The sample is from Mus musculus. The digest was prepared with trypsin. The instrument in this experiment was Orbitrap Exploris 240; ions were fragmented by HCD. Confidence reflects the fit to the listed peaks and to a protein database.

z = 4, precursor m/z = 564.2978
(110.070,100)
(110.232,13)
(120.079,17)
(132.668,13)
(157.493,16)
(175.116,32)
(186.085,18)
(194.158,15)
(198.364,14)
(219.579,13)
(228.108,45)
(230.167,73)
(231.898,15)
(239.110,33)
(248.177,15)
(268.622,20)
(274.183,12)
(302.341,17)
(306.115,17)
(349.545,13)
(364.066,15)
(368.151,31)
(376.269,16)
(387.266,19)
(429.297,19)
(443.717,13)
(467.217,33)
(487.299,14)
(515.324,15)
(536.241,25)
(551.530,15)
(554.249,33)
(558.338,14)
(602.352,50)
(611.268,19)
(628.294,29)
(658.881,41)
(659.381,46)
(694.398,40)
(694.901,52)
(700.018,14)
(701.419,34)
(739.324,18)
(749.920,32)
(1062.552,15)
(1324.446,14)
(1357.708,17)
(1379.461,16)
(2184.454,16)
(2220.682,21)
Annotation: y1 at 175.12 | y2 at 274.18 | y3 at 387.27 | y4 at 515.32 | y5 at 602.35 | y6 at 701.42 | y9++ at 658.88 | y10++ at 694.40 | b2 at 239.11 | b3 at 368.15 | b4 at 467.22 | b5 at 554.25 | b6 at 611.27 | b7 at 739.32 | y11-NH3++ at 749.92 | b5-H2O at 536.24 | b5-H2O++ at 268.62 | int GQ at 186.09 | int AK(tmt) at 429.30 | int K(tmt)E at 487.30 | int AK(tmt)E at 558.34 | immonium H at 110.07 | whole tag at 230.17 | y9++ 13C at 659.38 | y10++ 13C at 694.90
Candidate: HTEVSGQQAK(tmt)EEVSQLVR (0.99)
Modified residues: a TMT 6/10/11-plex tag on K10 | Molecular formula: C92[13C]4H161N28[15N]O33 | Monoisotopic mass: 2253.1916 Da | Precursor mass error: -13.1 ppm | Share of listed intensity explained: 66% | Cleavages seen: 14 of 17 | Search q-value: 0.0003 | Source protein: Tripartite motif-containing protein 46 (Trim46, Q7TNM2) | Location: 301-318 | Protein's organism: Mus musculus